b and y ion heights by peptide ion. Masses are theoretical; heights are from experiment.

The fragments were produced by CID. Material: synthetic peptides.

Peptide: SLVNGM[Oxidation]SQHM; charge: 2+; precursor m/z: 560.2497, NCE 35
pic 201.123 intensité 24.5 b2
pic 287.117 intensité 6.0 y2
pic 300.192 intensité 24.3 b3
pic 325.125 intensité 0.2 y5++
pic 353.636 intensité 0.8 y6++
pic 410.657 intensité 2.8 y7++
pic 414.235 intensité 8.3 b4
pic 415.176 intensité 4.3 y3
pic 460.192 intensité 93.5 y8++
pic 471.256 intensité 2.8 b5
pic 485.724 intensité 10.2 b9++
pic 502.208 intensité 19.2 y4
pic 516.734 intensité 6.2 y9++
pic 618.292 intensité 3.8 b6
pic 649.243 intensité 7.8 y5
pic 705.324 intensité 1.8 b7
pic 706.265 intensité 38.9 y6
pic 820.308 intensité 100.0 y7
pic 833.382 intensité 4.6 b8
pic 919.376 intensité 40.6 y8
pic 970.441 intensité 0.9 b9

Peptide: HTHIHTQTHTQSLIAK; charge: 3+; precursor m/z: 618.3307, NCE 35
pic 218.150 intensité 6.4 y2
pic 239.114 intensité 11.2 b2
pic 245.132 intensité 0.1 b4++
pic 266.179 intensité 0.3 y5++
pic 313.662 intensité 0.9 b5++
pic 330.208 intensité 0.5 y6++
pic 331.234 intensité 3.4 y3
pic 364.185 intensité 1.2 b6++
pic 376.173 intensité 0.7 b3
pic 428.215 intensité 3.4 b7++
pic 444.318 intensité 1.7 y4
pic 449.261 intensité 7.5 y8++
pic 478.738 intensité 2.1 b8++
pic 489.257 intensité 5.0 b4
pic 499.785 intensité 7.3 y9++
pic 531.350 intensité 6.0 y5
pic 547.268 intensité 5.8 b9++
pic 563.814 intensité 5.7 y10++
pic 597.792 intensité 29.4 b10++
pic 614.338 intensité 2.2 y11++
pic 626.316 intensité 2.9 b5
pic 659.409 intensité 7.3 y6
pic 661.821 intensité 2.8 b11++
pic 682.868 intensité 24.4 y12++
pic 705.337 intensité 3.5 b12++
pic 727.363 intensité 1.8 b6
pic 739.410 intensité 26.3 y13++
pic 760.456 intensité 20.0 y7
pic 761.879 intensité 13.5 b13++
pic 807.939 intensité 100.0 y14++
pic 818.421 intensité 24.6 b14++
pic 853.940 intensité 33.8 b15++
pic 855.422 intensité 8.1 b7
pic 858.463 intensité 29.1 y15++
pic 897.515 intensité 11.6 y8
pic 956.470 intensité 2.3 b8
pic 998.563 intensité 9.2 y9
pic 1093.529 intensité 0.5 b9
pic 1126.621 intensité 2.2 y10
pic 1194.576 intensité 0.1 b10
pic 1227.669 intensité 2.4 y11
pic 1322.635 intensité 0.1 b11
pic 1364.728 intensité 2.2 y12
pic 1477.812 intensité 0.1 y13

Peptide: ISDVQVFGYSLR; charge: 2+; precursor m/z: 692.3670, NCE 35
pic 201.123 intensité 0.9 b2
pic 288.203 intensité 4.8 y2
pic 316.150 intensité 11.0 b3
pic 371.698 intensité 0.5 y6++
pic 375.235 intensité 20.7 y3
pic 415.219 intensité 12.3 b4
pic 421.232 intensité 0.2 y7++
pic 485.261 intensité 2.4 y8++
pic 534.795 intensité 1.9 y9++
pic 538.298 intensité 14.5 y4
pic 543.277 intensité 14.5 b5
pic 592.309 intensité 3.0 y10++
pic 595.320 intensité 60.2 y5
pic 635.825 intensité 6.0 y11++
pic 642.346 intensité 42.5 b6
pic 742.388 intensité 100.0 y6
pic 789.414 intensité 22.4 b7
pic 841.457 intensité 47.2 y7
pic 846.436 intensité 7.8 b8
pic 969.515 intensité 54.7 y8
pic 1009.499 intensité 15.5 b9
pic 1068.584 intensité 7.2 y9
pic 1096.531 intensité 4.6 b10
pic 1183.611 intensité 9.0 y10
pic 1209.615 intensité 2.6 b11
pic 1270.643 intensité 2.5 y11

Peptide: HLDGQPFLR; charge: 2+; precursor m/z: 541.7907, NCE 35
pic 175.119 intensité 3.9 y1
pic 212.103 intensité 0.1 b4++
pic 251.150 intensité 45.1 b2
pic 266.666 intensité 0.3 y4++
pic 276.132 intensité 0.3 b5++
pic 288.203 intensité 1.3 y2
pic 324.659 intensité 0.6 b6++
pic 359.206 intensité 0.1 y6++
pic 366.177 intensité 8.5 b3
pic 398.193 intensité 0.8 b7++
pic 416.719 intensité 0.1 y7++
pic 423.199 intensité 1.4 b4
pic 435.271 intensité 1.3 y3
pic 454.735 intensité 1.2 b8++
pic 473.261 intensité 1.2 y8++
pic 532.324 intensité 46.9 y4
pic 551.257 intensité 7.4 b5
pic 648.310 intensité 0.7 b6
pic 660.383 intensité 2.2 y5
pic 717.404 intensité 29.9 y6
pic 795.378 intensité 2.1 b7
pic 832.431 intensité 100.0 y7
pic 908.462 intensité 3.4 b8
pic 945.515 intensité 25.3 y8

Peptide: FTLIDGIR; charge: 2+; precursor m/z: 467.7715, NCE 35
pic 175.119 intensité 2.1 y1
pic 249.123 intensité 37.8 b2
pic 288.203 intensité 1.3 y2
pic 343.713 intensité 0.4 y6++
pic 345.224 intensité 18.2 y3
pic 362.207 intensité 7.5 b3
pic 394.237 intensité 2.1 y7++
pic 460.251 intensité 36.7 y4
pic 475.292 intensité 2.7 b4
pic 573.336 intensité 43.3 y5
pic 590.318 intensité 7.3 b5
pic 647.340 intensité 0.7 b6
pic 686.420 intensité 100.0 y6
pic 760.424 intensité 2.3 b7
pic 787.467 intensité 6.7 y7

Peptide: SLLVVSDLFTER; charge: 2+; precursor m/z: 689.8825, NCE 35
pic 201.123 intensité 6.5 b2
pic 304.162 intensité 3.4 y2
pic 314.207 intensité 35.9 b3
pic 405.209 intensité 14.1 y3
pic 413.276 intensité 30.2 b4
pic 434.214 intensité 1.5 y7++
pic 512.344 intensité 30.1 b5
pic 533.282 intensité 8.1 y9++
pic 552.278 intensité 17.3 y4
pic 589.824 intensité 17.8 y10++
pic 599.376 intensité 12.1 b6
pic 646.366 intensité 21.6 y11++
pic 665.362 intensité 13.5 y5
pic 714.403 intensité 4.9 b7
pic 780.389 intensité 17.2 y6
pic 827.487 intensité 10.2 b8
pic 867.421 intensité 83.0 y7
pic 966.489 intensité 100.0 y8
pic 974.556 intensité 9.2 b9
pic 1065.557 intensité 66.3 y9
pic 1075.603 intensité 3.5 b10
pic 1178.642 intensité 6.2 y10
pic 1204.646 intensité 3.1 b11

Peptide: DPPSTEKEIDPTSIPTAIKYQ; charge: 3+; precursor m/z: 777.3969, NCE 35
pic 276.163 intensité 1.5 y4++
pic 310.140 intensité 3.4 y2
pic 362.205 intensité 0.8 y6++
pic 378.182 intensité 1.1 b7++
pic 397.172 intensité 2.7 b4
pic 410.732 intensité 18.5 y7++
pic 438.235 intensité 8.1 y3
pic 467.274 intensité 1.6 y8++
pic 498.219 intensité 2.5 b5
pic 499.245 intensité 4.5 b9++
pic 551.319 intensité 6.7 y4
pic 556.759 intensité 3.7 b10++
pic 561.314 intensité 2.5 y10++
pic 605.285 intensité 7.9 b11++
pic 609.840 intensité 8.5 y11++
pic 622.356 intensité 9.4 y5
pic 627.262 intensité 7.5 b6
pic 655.809 intensité 11.9 b12++
pic 667.354 intensité 7.6 y12++
pic 699.325 intensité 16.3 b13++
pic 723.896 intensité 11.3 y13++
pic 755.867 intensité 100.0 b14++
pic 788.417 intensité 4.4 y14++
pic 804.394 intensité 9.1 b15++
pic 820.456 intensité 96.5 y7
pic 852.464 intensité 6.1 y15++
pic 854.917 intensité 8.7 b16++
pic 884.400 intensité 7.1 b8
pic 890.436 intensité 8.2 b17++
pic 933.540 intensité 9.1 y8
pic 946.978 intensité 25.9 b18++
pic 967.509 intensité 6.6 y17++
pic 997.484 intensité 14.5 b9
pic 1011.026 intensité 9.0 y18++
pic 1020.572 intensité 8.8 y9
pic 1092.557 intensité 59.2 b20++
pic 1112.511 intensité 9.1 b10
pic 1121.620 intensité 1.5 y10
pic 1209.563 intensité 2.3 b11
pic 1218.673 intensité 2.2 y11
pic 1310.611 intensité 2.7 b12
pic 1333.700 intensité 1.3 y12
pic 1397.643 intensité 1.3 b13
pic 1510.727 intensité 8.7 b14
pic 1607.780 intensité 0.3 b15
pic 1708.828 intensité 0.2 b16

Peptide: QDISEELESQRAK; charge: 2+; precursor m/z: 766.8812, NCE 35
pic 244.093 intensité 1.3 b2
pic 357.177 intensité 7.6 b3
pic 374.251 intensité 13.5 y3
pic 444.209 intensité 6.1 b4
pic 502.310 intensité 5.7 y4
pic 545.280 intensité 4.9 y9++
pic 573.251 intensité 7.7 b5
pic 588.796 intensité 3.4 y10++
pic 589.342 intensité 20.0 y5
pic 645.338 intensité 44.7 y11++
pic 658.310 intensité 6.5 b11++
pic 693.828 intensité 4.0 b12++
pic 702.294 intensité 100.0 b6
pic 718.384 intensité 38.7 y6
pic 831.468 intensité 25.8 y7
pic 944.421 intensité 1.8 b8
pic 960.511 intensité 15.8 y8
pic 1031.453 intensité 1.9 b9
pic 1089.553 intensité 10.4 y9
pic 1159.511 intensité 8.6 b10
pic 1176.585 intensité 16.0 y10
pic 1289.670 intensité 2.5 y11
pic 1315.612 intensité 3.4 b11
pic 1386.650 intensité 3.3 b12

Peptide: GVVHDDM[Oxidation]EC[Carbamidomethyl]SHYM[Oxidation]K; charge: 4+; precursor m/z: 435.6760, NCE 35
pic 147.113 intensité 0.1 y1
pic 157.097 intensité 4.0 b2
pic 197.116 intensité 0.1 b4++
pic 229.109 intensité 0.1 y3++
pic 254.629 intensité 0.1 b5++
pic 256.166 intensité 0.1 b3
pic 281.116 intensité 0.1 y6+++
pic 294.148 intensité 0.1 y2
pic 312.143 intensité 0.2 b6++
pic 324.130 intensité 0.1 y7+++
pic 341.155 intensité 0.2 y5++
pic 373.142 intensité 1.1 y8+++
pic 385.661 intensité 0.9 b7++
pic 393.224 intensité 0.4 b4
pic 411.484 intensité 1.7 y9+++
pic 421.170 intensité 1.0 y6++
pic 428.497 intensité 0.2 b11+++
pic 449.827 intensité 0.8 y10+++
pic 450.182 intensité 0.8 b8++
pic 457.212 intensité 0.2 y3
pic 482.852 intensité 0.1 b12+++
pic 485.691 intensité 2.2 y7++
pic 495.513 intensité 3.0 y11+++
pic 508.251 intensité 1.0 b5
pic 528.536 intensité 100.0 y12+++
pic 531.864 intensité 0.3 b13+++
pic 559.209 intensité 2.9 y8++
pic 561.558 intensité 0.5 y13+++
pic 594.270 intensité 0.1 y4
pic 616.723 intensité 0.4 y9++
pic 623.278 intensité 0.3 b6
pic 642.243 intensité 0.2 b11++
pic 674.236 intensité 2.5 y10++
pic 681.302 intensité 0.1 y5
pic 723.774 intensité 0.1 b12++
pic 742.766 intensité 0.2 y11++
pic 770.314 intensité 0.1 b7
pic 841.333 intensité 0.1 y6